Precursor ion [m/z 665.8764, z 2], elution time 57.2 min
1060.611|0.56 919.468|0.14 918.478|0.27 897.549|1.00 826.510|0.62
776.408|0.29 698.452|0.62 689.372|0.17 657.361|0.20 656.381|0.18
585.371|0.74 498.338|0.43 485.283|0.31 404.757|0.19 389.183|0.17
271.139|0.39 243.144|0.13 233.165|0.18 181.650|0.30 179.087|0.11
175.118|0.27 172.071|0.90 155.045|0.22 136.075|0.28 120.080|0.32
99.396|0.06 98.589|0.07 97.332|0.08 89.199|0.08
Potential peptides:
  GNVYAQLSPILR	confident
PTMs: none; Intensity explained: 71%; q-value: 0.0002; Order taken from the database: G1-N2, P9-L11
Labelled peaks:
1060.611|0.56[y9+] 919.468|0.14[?] 918.478|0.27[?] 897.549|1.00[y8+] 826.510|0.62[y7+]
776.408|0.29[?] 698.452|0.62[y6+] 689.372|0.17[?] 657.361|0.20[p-NH3++] 656.381|0.18[?]
585.371|0.74[y5+] 498.338|0.43[y4+] 485.283|0.31[?] 404.757|0.19[y7-H2O++] 389.183|0.17[?]
271.139|0.39[b3+] 243.144|0.13[a3+] 233.165|0.18[?] 181.650|0.30[?] 179.087|0.11[?]
175.118|0.27[y1+] 172.071|0.90[b2+] 155.045|0.22[b2-NH3+] 136.075|0.28[Imm-Y] 120.080|0.32[?]
99.396|0.06[?] 98.589|0.07[?] 97.332|0.08[?] 89.199|0.08[?]

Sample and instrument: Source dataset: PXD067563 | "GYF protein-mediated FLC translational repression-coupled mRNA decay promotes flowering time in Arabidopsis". Taxon: Arabidopsis thaliana. Digestion protease: trypsin. Instrument: Orbitrap Eclipse (fragmentation by HCD).